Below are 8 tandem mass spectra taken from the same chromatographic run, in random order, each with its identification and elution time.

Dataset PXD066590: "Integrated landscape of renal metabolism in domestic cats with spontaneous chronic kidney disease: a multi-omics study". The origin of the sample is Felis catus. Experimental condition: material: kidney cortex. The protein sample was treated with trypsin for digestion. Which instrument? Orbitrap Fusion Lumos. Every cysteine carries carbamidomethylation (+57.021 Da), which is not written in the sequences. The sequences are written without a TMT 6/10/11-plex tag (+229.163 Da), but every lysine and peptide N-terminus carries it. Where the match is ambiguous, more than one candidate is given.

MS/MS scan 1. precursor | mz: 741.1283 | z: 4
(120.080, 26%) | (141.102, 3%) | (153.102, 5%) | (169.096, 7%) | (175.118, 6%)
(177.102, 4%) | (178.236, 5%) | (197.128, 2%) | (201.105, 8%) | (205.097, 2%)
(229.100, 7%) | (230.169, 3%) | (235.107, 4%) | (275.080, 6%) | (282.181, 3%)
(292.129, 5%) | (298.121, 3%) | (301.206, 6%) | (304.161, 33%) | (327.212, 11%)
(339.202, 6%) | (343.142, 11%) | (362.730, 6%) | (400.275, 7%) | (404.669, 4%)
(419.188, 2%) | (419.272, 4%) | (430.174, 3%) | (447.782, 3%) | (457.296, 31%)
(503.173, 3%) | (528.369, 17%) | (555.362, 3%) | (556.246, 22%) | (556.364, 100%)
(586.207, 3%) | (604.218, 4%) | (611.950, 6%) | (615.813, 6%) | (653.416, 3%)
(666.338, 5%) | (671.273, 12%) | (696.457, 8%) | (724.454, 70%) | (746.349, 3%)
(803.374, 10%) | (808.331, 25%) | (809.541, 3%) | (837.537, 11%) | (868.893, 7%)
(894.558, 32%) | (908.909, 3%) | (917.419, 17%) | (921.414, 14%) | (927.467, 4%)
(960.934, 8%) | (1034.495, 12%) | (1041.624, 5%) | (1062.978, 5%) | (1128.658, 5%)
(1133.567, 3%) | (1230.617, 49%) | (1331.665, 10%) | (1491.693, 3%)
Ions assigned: 175.12 is y1 +R, 304.16 is y2 +E, 419.19 is y3 +D, 556.25 is y4 +H, 671.27 is y5 +D, 808.33 is y6 +H, 404.67 is y6^2+, 921.41 is y7 +L, 1034.50 is y8 +L, 1133.57 is y9 +V, 1230.62 is y10 +P, 615.81 is y10^2+, 1331.67 is y11 +T, 666.34 is y11^2+, 1491.69 is y12 +C, 746.35 is y12^2+, 803.37 is y13^2+ +N, 868.89 is y14^2+ +M, 917.42 is y15^2+ +P, 611.95 is y15^3+, 960.93 is y16^2+ +S, 1062.98 is y18^2+ +GF, 301.21 is b1 +A, 400.28 is b2 +V, 457.30 is b3 +G, 556.36 is b4 +V, 653.42 is b5 +P, 724.45 is b6 +A, 837.54 is b7 +L, 894.56 is b8 +G, 1041.62 is b9 +F, 1128.66 is b10 +S, 908.91 is y15-NH3^2+, 528.37 is a4, 696.46 is a6, 809.54 is a7, 141.10 is internal PA-CO, 169.10 is internal PA, 177.10 is internal GF-CO, 197.13 is internal VP, 201.11 is internal PM-CO, 205.10 is internal GF, 229.10 is internal PM, 235.11 is internal FS, 275.08 is internal NC, 282.18 is internal PAL, 292.13 is internal GFS, 339.20 is internal PALG, 343.14 is internal PMN, 430.17 is internal SPMN, 503.17 is internal PMNC, 604.22 is internal PMNCT, 120.08 is imm. F, 230.17 is tag ion
Matches:
1) AVGVPALGFSPMNCTPVLLHDHDER, 0.99
Retention time: 128.7 min

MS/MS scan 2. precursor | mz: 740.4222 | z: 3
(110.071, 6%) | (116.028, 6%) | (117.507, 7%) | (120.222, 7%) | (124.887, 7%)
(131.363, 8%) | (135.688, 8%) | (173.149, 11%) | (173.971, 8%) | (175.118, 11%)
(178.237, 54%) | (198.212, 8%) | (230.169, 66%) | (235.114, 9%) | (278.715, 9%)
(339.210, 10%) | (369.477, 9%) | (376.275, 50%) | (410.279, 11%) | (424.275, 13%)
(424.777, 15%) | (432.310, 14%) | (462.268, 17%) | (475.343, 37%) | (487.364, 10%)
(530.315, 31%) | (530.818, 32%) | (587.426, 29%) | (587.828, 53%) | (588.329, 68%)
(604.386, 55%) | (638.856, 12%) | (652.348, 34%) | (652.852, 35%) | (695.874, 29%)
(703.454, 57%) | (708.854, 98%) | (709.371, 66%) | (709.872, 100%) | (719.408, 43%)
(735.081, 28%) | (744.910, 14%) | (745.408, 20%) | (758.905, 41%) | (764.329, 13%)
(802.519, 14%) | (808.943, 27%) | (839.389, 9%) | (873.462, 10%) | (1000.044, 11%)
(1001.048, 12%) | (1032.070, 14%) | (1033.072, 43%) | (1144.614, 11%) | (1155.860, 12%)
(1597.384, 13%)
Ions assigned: 376.28 is y1 +K, 475.34 is y2 +V, 604.39 is y3 +E, 703.45 is y4 +V, 802.52 is y5 +V, 587.43 is b1 +K, 424.28 is b3^2+ +PY, 530.32 is b5^2+ +PD, 587.83 is b6^2+ +D, 652.35 is b7^2+ +E, 709.37 is b8^2+ +N, 758.91 is b9^2+ +V, 230.17 is tag ion, 530.82 is b5^2+ iso1, 588.33 is b6^2+ iso1, 652.85 is b7^2+ iso1, 709.87 is b8^2+ iso1
Matches:
1) KPYPDDENVVEVK, 0.99
Retention time: 66.6 min

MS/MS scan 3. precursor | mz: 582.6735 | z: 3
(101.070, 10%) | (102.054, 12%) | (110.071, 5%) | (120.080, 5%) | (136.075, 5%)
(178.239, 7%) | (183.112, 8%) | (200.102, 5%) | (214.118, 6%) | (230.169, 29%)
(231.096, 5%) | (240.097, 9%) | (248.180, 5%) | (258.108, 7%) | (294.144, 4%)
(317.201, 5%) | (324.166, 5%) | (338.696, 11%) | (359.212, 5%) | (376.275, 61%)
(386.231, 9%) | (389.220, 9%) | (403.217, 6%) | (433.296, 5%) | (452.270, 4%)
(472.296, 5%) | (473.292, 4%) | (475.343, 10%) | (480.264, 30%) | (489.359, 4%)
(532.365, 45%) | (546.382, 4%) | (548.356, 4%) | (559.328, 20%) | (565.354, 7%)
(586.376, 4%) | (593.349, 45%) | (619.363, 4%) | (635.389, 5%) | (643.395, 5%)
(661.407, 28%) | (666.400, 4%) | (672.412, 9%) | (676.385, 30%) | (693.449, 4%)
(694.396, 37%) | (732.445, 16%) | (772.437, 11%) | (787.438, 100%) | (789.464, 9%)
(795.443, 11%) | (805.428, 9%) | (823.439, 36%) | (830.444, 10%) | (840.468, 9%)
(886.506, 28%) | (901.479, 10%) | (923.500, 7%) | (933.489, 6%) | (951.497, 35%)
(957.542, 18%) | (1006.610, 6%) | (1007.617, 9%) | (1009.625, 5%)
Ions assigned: 376.28 is y1 +K, 475.34 is y2 +V, 532.37 is y3 +G, 661.41 is y4 +E, 789.46 is y5 +Q, 559.33 is b3 +LSE, 672.41 is b4 +I, 787.44 is b5 +D, 886.51 is b6 +V, 957.54 is b7 +A, 643.40 is y4-H2O, 772.44 is y5-NH3, 386.23 is y5-H2O^2+, 101.07 is imm. Q, 102.05 is imm. E, 230.17 is tag ion
Matches:
1) LSEIDVAQEGVK, 0.98
Retention time: 104.9 min

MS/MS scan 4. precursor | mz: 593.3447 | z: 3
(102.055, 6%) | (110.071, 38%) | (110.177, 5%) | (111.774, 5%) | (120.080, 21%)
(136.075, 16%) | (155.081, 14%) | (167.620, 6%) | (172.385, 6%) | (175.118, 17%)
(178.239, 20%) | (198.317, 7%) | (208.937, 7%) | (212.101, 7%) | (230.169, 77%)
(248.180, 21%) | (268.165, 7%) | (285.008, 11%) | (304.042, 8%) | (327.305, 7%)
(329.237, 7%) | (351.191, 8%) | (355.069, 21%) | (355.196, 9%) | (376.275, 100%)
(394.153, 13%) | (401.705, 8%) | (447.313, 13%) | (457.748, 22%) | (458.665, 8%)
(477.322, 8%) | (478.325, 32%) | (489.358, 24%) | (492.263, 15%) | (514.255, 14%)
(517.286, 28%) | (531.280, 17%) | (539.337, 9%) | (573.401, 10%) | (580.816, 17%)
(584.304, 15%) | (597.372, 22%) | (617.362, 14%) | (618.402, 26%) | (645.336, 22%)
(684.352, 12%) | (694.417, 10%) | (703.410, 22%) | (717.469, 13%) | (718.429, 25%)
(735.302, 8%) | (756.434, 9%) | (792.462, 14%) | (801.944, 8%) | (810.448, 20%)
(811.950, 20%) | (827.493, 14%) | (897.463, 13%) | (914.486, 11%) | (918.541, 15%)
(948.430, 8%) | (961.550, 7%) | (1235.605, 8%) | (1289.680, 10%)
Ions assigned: 376.28 is y1 +K, 489.36 is y2 +I, 618.40 is y3 +E, 717.47 is y4 +V, 351.19 is b4^2+, 914.49 is b6 +VN, 457.75 is b6^2+, 531.28 is b7^2+ +F, 580.82 is b8^2+ +V, 645.34 is b9^2+ +E, 961.55 is y6-NH3, 684.35 is b4-NH3, 897.46 is b6-NH3, 102.06 is imm. E, 120.08 is imm. F, 230.17 is tag ion
Matches:
1) GREEVNFVEIK, 0.99
Retention time: 66.8 min

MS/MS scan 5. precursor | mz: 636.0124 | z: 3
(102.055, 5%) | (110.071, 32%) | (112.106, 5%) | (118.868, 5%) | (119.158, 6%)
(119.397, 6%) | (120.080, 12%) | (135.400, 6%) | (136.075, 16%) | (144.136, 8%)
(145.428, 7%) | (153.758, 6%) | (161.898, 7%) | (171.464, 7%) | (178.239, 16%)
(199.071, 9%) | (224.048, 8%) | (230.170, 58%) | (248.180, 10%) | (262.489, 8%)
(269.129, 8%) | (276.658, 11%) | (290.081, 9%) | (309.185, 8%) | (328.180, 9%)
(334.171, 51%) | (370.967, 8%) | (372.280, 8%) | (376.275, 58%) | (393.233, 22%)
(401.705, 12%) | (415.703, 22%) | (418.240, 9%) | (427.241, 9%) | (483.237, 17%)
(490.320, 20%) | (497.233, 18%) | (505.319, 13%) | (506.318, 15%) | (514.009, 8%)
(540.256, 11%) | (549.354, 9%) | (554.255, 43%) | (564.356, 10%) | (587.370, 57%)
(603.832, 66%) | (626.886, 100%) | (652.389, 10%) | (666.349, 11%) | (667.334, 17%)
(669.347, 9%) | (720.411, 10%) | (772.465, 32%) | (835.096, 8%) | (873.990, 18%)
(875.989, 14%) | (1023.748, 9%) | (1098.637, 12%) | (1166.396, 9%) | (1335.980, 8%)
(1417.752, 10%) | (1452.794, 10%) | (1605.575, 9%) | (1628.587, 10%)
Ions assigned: 376.28 is y1 +K, 490.32 is y2 +N, 587.37 is y3 +P, 276.66 is b4^2+, 667.33 is b5 +D, 334.17 is b5^2+, 415.70 is b6^2+ +Y, 497.23 is b7^2+ +Y, 554.26 is b8^2+ +N, 669.35 is y9-NH3^2+, 110.07 is imm. H, 136.08 is imm. Y, 230.17 is tag ion
Matches:
1) GGAHDYYNVLPNK, 0.99
Retention time: 57.9 min

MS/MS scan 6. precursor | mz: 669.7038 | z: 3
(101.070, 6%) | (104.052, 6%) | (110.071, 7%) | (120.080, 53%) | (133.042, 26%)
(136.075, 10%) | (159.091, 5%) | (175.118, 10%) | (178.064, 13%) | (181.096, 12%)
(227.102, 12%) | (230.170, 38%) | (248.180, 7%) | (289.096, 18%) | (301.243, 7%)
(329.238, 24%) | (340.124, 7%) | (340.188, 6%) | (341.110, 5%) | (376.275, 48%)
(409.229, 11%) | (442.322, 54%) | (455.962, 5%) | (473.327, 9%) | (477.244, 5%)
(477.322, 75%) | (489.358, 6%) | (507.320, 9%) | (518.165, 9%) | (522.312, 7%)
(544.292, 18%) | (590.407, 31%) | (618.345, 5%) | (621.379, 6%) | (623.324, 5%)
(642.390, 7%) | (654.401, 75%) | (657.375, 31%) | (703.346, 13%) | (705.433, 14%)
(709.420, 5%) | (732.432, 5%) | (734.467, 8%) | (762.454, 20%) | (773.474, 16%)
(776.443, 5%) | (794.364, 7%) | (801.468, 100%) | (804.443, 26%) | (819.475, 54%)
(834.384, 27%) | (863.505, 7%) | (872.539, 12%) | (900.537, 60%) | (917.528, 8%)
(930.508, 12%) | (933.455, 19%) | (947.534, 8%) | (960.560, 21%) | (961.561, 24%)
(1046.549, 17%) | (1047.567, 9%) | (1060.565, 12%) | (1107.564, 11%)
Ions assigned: 376.28 is y1 +K, 477.32 is y2 +T, 590.41 is y3 +I, 705.43 is y4 +D, 762.45 is y5 +G, 819.48 is y6 +G, 947.53 is y7 +Q, 1107.56 is y8 +C, 329.24 is b1 +V, 442.32 is b2 +I, 654.40 is b4 +PD, 801.47 is b5 +F, 900.54 is b6 +V, 1060.57 is b7 +C, 930.51 is y7-NH3, 301.24 is a1, 773.47 is a5, 872.54 is a6, 289.10 is internal CQ, 101.07 is imm. Q, 120.08 is imm. F, 133.04 is imm. C(cam), 230.17 is tag ion
Matches:
1) VIPDFVCQGGDITK, 0.99
Retention time: 135.3 min

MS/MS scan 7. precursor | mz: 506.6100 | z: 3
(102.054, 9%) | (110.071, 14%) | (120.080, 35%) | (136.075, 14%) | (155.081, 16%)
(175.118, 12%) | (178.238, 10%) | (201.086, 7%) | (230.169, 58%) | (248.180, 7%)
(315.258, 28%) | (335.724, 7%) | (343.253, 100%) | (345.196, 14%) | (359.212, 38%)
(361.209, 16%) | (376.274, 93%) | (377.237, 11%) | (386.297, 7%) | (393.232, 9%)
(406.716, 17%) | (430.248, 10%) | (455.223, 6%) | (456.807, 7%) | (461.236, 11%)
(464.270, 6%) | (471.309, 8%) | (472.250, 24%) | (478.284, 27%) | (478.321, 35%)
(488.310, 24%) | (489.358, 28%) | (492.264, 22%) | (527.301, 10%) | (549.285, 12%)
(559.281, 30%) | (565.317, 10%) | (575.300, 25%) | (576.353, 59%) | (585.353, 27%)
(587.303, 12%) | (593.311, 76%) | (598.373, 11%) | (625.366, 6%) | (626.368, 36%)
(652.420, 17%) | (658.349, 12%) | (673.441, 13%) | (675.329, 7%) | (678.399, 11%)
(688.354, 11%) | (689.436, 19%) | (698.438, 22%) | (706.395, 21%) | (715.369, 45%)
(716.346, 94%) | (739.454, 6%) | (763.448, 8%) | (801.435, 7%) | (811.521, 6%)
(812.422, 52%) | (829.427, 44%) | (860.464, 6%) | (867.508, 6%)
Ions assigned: 175.12 is y1 +R, 472.25 is y4 +PAE, 559.28 is y5 +S, 658.35 is y6 +V, 715.37 is y7 +G, 812.42 is y8 +P, 406.72 is y8^2+, 345.20 is b1 +D, 492.26 is b2 +F, 593.31 is b3 +T, 706.40 is b4 +I, 860.46 is b6 +PG, 455.22 is y4-NH3, 575.30 is b3-H2O, 464.27 is a2, 565.32 is a3, 678.40 is a4, 102.05 is imm. E, 120.08 is imm. F, 230.17 is tag ion
Matches:
1) DFTIPGVSPAER, 0.99
Probable second peptide in the scan: AEPVIQYLK [z=3] - 376.27 is y1, 430.25 is b2, 489.36 is y2, 527.30 is b3, 626.37 is b4, 652.42 is y3, 739.45 is b5, 867.51 is b6
Retention time: 113.1 min

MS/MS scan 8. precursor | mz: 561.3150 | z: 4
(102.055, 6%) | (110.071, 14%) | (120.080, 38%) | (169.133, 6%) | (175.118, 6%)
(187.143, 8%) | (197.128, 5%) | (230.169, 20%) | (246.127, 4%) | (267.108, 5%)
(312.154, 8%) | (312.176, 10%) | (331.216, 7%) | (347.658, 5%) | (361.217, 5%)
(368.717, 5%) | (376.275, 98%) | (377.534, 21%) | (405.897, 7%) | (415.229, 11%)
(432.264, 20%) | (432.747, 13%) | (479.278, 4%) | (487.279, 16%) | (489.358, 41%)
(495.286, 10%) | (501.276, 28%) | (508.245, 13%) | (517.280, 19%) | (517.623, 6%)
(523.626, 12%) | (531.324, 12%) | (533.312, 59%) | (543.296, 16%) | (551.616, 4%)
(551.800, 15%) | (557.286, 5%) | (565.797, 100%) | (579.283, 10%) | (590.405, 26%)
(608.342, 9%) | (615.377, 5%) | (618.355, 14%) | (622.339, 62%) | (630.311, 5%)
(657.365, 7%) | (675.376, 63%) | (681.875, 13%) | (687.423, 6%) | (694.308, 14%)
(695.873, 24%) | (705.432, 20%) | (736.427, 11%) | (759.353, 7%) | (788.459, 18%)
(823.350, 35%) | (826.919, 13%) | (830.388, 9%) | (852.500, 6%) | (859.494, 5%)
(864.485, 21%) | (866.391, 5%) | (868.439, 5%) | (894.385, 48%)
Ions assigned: 376.28 is y1 +K, 489.36 is y2 +L, 590.41 is y3 +T, 705.43 is y4 +D, 852.50 is y5 +F, 495.29 is b3 +AGH, 312.18 is b4^2+ +Q, 736.43 is b5 +L, 368.72 is b5^2+, 864.49 is b6 +Q, 432.75 is b6^2+, 501.28 is b7^2+ +H, 565.80 is b8^2+ +E, 377.53 is b8^3+, 622.34 is b9^2+ +L, 415.23 is b9^3+, 695.87 is b10^2+ +F, 826.92 is b12^2+ +FD, 551.62 is b12^3+, 687.42 is y4-H2O, 557.29 is b8-NH3^2+, 868.44 is b13-H2O^2+, 267.11 is internal HE, 102.06 is imm. E, 110.07 is imm. H, 120.08 is imm. F, 230.17 is tag ion
Matches:
1) AGHQLQHELFFDTLK, 0.99
Retention time: 98.0 min